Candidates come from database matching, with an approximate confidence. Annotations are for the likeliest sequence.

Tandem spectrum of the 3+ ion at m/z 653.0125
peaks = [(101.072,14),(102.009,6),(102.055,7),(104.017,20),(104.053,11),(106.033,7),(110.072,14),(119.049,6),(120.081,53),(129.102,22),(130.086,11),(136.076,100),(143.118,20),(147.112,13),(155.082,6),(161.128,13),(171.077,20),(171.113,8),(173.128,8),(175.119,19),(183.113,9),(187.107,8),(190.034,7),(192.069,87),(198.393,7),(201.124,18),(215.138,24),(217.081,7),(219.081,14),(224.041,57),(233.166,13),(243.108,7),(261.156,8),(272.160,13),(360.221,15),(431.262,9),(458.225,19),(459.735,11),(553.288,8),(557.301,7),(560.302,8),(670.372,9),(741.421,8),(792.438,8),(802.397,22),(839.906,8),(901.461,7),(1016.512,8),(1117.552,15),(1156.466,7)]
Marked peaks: nothing assigned
Best hit: no peptide assigned
Observed mass: 1956.016 Da

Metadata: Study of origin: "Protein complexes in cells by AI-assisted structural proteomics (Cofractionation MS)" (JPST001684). Biological source: Bacillus subtilis subsp. subtilis str. 168. Sample conditions: strain: 168. Peptides were produced with trypsin as the protease. Data were collected on Q Exactive.